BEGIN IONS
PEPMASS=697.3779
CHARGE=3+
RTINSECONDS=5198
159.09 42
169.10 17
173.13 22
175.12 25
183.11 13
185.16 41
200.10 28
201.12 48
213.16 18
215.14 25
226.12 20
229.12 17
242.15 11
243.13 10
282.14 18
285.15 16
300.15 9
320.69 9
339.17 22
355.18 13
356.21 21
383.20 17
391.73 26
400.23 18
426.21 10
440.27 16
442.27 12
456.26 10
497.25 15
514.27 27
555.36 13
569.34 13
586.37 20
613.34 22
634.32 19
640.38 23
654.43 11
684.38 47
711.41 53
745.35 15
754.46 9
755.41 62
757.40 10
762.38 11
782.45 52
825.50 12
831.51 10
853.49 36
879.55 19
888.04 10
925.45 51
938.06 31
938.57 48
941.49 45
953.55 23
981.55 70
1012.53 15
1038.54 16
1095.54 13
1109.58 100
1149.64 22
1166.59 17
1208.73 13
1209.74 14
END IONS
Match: RAVEIAAAAQPAWAAVNPQR (0.99)
Mods: none
Chemical formula: C92H148N30O26
Calculated monoisotopic mass: 2089.1181 Da
Precursor error: -3.0 ppm
Cleavages seen: 15 of 19
Source protein: methylmalonate-semialdehyde dehydrogenase (CoA acylating) (mmsA, Q5LRC6)
Residues: 45-64
Residues whose order the peaks leave open: R1-E4, P18-Q19
Ion assignments:
159.09 → imm(W)
169.10 → PA internal
175.12 → y1
200.10 → AQ internal
201.12 → VE-28 internal
215.14 → EI-28 internal
226.12 → QP internal
229.12 → VE internal
242.15 → AAV internal
243.13 → EI internal
282.14 → AVE-18 internal
285.15 → AVN internal
300.15 → AVE internal
320.69 → b6^2+
355.18 → PAW internal
356.21 → b7^2+
383.20 → y3-17
391.73 → b8^2+
400.23 → y3
426.21 → PAWA internal
456.26 → b4
497.25 → y4-17
514.27 → y4
569.34 → b5
613.34 → y5
640.38 → b6
684.38 → y6
711.41 → b7
754.46 → a8
755.41 → y7
782.45 → b8
853.49 → b9
941.49 → y8
953.55 → a10
981.55 → b10
1012.53 → y9
1109.58 → y10
1149.64 → b12

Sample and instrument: Species listed for the study: Alteromonas macleodii and Ruegeria pomeroyi DSS-3. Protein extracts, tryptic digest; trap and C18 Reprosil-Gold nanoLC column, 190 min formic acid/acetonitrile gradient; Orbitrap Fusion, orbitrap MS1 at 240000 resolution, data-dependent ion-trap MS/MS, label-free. Digestion: trypsin. The mass spectrometer used for acquisition was Orbitrap Fusion.